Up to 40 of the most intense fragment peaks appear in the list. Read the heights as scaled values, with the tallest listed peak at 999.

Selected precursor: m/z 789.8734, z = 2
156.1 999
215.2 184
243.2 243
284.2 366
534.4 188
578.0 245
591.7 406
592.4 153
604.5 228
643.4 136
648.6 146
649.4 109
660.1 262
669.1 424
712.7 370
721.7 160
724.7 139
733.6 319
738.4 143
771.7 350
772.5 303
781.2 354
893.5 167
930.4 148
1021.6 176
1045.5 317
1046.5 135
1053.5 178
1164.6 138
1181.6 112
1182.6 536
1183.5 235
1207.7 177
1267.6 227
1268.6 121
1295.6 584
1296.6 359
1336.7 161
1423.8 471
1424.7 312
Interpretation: IEEGEKEDDHIKH
Confidence: 0.99
Not ruled out: nothing close
Mods: none; Elemental formula: C66H103N19O26; Calculated monoisotopic mass: 1577.7322 Da; Precursor mass error: +0.1 ppm; Bond coverage: 10 of 12; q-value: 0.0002
Peaks accounted for:
m/z 156.1: y1
m/z 215.2: a2
m/z 243.2: b2
m/z 284.2: y2
m/z 534.4: y4
m/z 591.7: b10++
m/z 604.5: y10++
m/z 648.6: b11++
m/z 649.4: y5
m/z 660.1: y11-H2O++
m/z 669.1: y11++
m/z 712.7: b12++
m/z 733.6: y12++
m/z 781.2: parent-H2O++
m/z 893.5: y7
m/z 930.4: b8
m/z 1021.6: y8
m/z 1045.5: b9
m/z 1046.5: b9 iso1
m/z 1164.6: b10-H2O
m/z 1182.6: b10
m/z 1183.5: b10 iso1
m/z 1207.7: y10
m/z 1267.6: a11
m/z 1295.6: b11
m/z 1296.6: b11 iso1
m/z 1336.7: y11
m/z 1423.8: b12
m/z 1424.7: b12 iso1

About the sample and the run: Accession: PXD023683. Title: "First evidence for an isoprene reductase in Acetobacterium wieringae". Conditions of this sample: organism: enrichment culture (Acetobacterium wieringae and Comamonas sp.); material: cells; medium: H2/bicarbonate minimal medium; treatment: no isoprene; time: 10 days. Enzyme: trypsin. These are HCD spectra acquired on Orbitrap Fusion Lumos. Fragment tolerance: 0.5 m/z.